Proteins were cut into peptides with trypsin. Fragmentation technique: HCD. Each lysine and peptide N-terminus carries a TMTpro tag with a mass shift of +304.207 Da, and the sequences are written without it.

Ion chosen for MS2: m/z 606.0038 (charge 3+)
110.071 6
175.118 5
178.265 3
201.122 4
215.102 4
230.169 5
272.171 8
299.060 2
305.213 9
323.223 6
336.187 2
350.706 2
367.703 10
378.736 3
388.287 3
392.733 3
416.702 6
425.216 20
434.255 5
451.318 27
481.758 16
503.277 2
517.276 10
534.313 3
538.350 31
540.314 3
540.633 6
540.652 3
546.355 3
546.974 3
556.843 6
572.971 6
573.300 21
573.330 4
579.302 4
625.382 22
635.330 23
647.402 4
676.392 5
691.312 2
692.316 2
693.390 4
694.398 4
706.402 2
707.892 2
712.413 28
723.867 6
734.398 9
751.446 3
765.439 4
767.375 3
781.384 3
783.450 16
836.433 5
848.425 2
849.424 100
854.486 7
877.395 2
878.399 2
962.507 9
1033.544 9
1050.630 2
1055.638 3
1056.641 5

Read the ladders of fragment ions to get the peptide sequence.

In neutral form, the 3+ precursor at m/z 606.0038 has a mass of 1814.990 Da.

y ladder from the C-terminus, baseline water + proton = 19.018:
y1 451.318: +432.300 = K(+304.21)
y2 538.350: +87.032 = S
y3 625.382: +87.032 = S
y4 712.413: +87.031 = S
y5 783.450: +71.037 = A
y6 854.486: +71.036 = A
MH+ minus the last y ion: 961.51 = a gap, left open

b ions: N-terminus first, starting mass one proton (1.007):
b1 434.255: +433.248 = E with the terminal +304.21
b3 635.330: +201.075 = perhaps N + S (order unknown)
b4 734.398: +99.068 = V
b5 849.424: +115.026 = D
b6 962.507: +113.083 = L/I
b7 1033.544: +71.037 = A

That gives E[gap 201.075]VDLAASSSK; these steps do not settle the rest. Each L may be isoleucine.

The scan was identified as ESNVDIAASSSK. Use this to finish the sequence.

- SN: calculated 201.075, observed 201.075
Calculated mass 1814.987 Da; observed 1814.990 Da.

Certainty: 99%
Fragment ions: y1 +K = 451.318, y2 +S = 538.350, y3 +S = 625.382, y4 +S = 712.413, y5 +A = 783.450, y6 +A = 854.486, b1 +E = 434.255, b3 +SN = 635.330, b4 +V = 734.398, b5 +D = 849.424, b6 +I = 962.507, b7 +A = 1033.544, y4-18 = 694.398, y5-18 = 765.439, b2-18 = 503.277, a4 = 706.402, int(VD) = 215.102, whole tag = 305.213